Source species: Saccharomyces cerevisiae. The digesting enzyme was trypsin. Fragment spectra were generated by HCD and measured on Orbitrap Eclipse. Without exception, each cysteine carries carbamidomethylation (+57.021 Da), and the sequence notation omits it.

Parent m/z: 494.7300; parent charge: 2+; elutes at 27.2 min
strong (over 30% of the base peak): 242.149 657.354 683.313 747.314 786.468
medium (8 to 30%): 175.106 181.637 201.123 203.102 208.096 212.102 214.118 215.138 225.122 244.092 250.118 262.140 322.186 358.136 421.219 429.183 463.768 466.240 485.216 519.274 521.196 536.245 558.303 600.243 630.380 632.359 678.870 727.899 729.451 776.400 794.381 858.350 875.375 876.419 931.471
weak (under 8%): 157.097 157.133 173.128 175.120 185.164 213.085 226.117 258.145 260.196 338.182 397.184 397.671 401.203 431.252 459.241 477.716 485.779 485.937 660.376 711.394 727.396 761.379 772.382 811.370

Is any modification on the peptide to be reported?
Yep: oxidation on M5.

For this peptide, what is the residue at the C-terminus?
Arginine (R)

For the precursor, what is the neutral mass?
Applying (m/z − 1.00728) × 2 yields 987.445 Da.

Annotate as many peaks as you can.
y1 = 175.120, y2 = 338.182, y3 = 485.216, y4 = 600.243, y5 = 747.314, y6 = 875.375, b2 = 242.149, y3-CH4SO = 421.219, y4-CH4SO = 536.245, y5-CH4SO = 683.313, y6-CH4SO = 811.370, y6-NH3 = 858.350, y6-H2O^2+ = 429.183, b2-NH3 = 225.122

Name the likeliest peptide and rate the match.
LQFDM(+15.99)YR
Posterior probability: 99%
Further peaks fit a co-eluting peptide: DQNYPGAIAIHHPNVAEK [z=4] - b2 = 244.092, b3 = 358.136, b4 = 521.196, y6 = 657.354, y8 = 931.471